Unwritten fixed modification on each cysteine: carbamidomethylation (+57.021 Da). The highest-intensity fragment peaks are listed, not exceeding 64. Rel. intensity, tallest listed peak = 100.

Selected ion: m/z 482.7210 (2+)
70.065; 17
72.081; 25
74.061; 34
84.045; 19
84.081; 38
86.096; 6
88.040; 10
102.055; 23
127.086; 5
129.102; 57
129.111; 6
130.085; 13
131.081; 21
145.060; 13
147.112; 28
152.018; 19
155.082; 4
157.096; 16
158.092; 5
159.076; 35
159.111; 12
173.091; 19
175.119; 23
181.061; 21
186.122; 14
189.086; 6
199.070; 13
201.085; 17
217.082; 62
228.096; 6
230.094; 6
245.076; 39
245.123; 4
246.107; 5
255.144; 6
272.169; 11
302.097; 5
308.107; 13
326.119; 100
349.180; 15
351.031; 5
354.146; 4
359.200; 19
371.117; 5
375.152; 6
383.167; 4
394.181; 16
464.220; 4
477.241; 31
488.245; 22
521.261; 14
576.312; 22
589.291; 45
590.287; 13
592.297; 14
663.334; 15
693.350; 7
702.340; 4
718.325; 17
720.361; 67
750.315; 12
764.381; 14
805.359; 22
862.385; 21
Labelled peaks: 175.119 (y_1), 349.180 (y_3), 477.241 (y_4), 576.312 (y_5), 663.334 (y_6), 720.361 (y_7), 245.076 (b_2), 302.097 (b_3), 158.092 (y_1-NH3), 245.123 (y_2-NH3), 702.340 (y_7-H2O), 371.117 (b_4-H2O), 88.040 (a_1), 217.082 (a_2), 72.081 (imm(V)), 84.045 (imm(E-H2O)), 102.055 (imm(E))
Interpretation: DEGSVQSSR (very high, 99%)
Elemental formula: C36H61N13O18
Theoretical neutral mass: 963.4258 Da
Precursor mass error: +1.8 ppm
Share of listed intensity explained: 31%
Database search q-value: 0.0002
Measured neutral mass: 963.427 Da

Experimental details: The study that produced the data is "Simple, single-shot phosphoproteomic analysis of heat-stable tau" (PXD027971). Species listed for the study: Macaca mulatta and Rattus norvegicus. Sample conditions: material: dorsolateral prefrontal cortex; time: 15.5 years of age; age group: young; extract: heat-stable fraction, total lysate (unenriched). The proteins were cleaved with trypsin. Note that the instrument was Q Exactive.